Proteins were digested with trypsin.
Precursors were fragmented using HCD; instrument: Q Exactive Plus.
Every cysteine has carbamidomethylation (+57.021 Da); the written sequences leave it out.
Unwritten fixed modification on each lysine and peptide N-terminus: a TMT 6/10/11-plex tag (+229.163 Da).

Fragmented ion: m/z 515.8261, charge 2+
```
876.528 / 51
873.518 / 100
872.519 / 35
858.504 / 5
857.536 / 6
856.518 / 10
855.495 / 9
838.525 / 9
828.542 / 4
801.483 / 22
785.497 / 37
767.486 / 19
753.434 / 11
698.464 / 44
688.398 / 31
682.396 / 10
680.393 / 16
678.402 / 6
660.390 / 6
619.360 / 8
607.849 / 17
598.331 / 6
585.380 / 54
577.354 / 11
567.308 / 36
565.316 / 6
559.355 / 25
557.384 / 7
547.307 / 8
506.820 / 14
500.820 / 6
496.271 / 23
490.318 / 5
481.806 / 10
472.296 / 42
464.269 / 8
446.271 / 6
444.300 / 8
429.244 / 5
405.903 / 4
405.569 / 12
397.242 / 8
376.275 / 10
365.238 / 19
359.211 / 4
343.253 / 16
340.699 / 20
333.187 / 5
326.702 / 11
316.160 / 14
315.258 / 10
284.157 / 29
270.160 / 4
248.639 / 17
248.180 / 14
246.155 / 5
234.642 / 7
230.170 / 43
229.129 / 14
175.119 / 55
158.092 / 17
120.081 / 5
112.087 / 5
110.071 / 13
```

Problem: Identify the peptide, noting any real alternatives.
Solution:
1. LEILSAR (99%)

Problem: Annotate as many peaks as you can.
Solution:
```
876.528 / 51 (n/a)
873.518 / 100 (n/a)
872.519 / 35 (n/a)
858.504 / 5 (n/a)
857.536 / 6 (n/a)
856.518 / 10 (n/a)
855.495 / 9 (n/a)
838.525 / 9 (b6-H2O)
828.542 / 4 (n/a)
801.483 / 22 (n/a)
785.497 / 37 (b5)
767.486 / 19 (b5-H2O)
753.434 / 11 (n/a)
698.464 / 44 (b4)
688.398 / 31 (y6)
682.396 / 10 (n/a)
680.393 / 16 (n/a)
678.402 / 6 (n/a)
660.390 / 6 (n/a)
619.360 / 8 (n/a)
607.849 / 17 (n/a)
598.331 / 6 (n/a)
585.380 / 54 (b3)
577.354 / 11 (n/a)
567.308 / 36 (n/a)
565.316 / 6 (n/a)
559.355 / 25 (y5)
557.384 / 7 (a3)
547.307 / 8 (n/a)
506.820 / 14 (precursor-H2O^2)
500.820 / 6 (n/a)
496.271 / 23 (n/a)
490.318 / 5 (n/a)
481.806 / 10 (n/a)
472.296 / 42 (b2)
464.269 / 8 (n/a)
446.271 / 6 (y4)
444.300 / 8 (a2)
429.244 / 5 (y4-NH3)
405.903 / 4 (n/a)
405.569 / 12 (n/a)
397.242 / 8 (n/a)
376.275 / 10 (n/a)
365.238 / 19 (n/a)
359.211 / 4 (n/a)
343.253 / 16 (b1)
340.699 / 20 (n/a)
333.187 / 5 (y3)
326.702 / 11 (n/a)
316.160 / 14 (y3-NH3)
315.258 / 10 (a1)
284.157 / 29 (n/a)
270.160 / 4 (n/a)
248.639 / 17 (n/a)
248.180 / 14 (n/a)
246.155 / 5 (y2)
234.642 / 7 (n/a)
230.170 / 43 (intact tag)
229.129 / 14 (y2-NH3)
175.119 / 55 (y1)
158.092 / 17 (y1-NH3)
120.081 / 5 (n/a)
112.087 / 5 (imm R-NH3)
110.071 / 13 (n/a)
```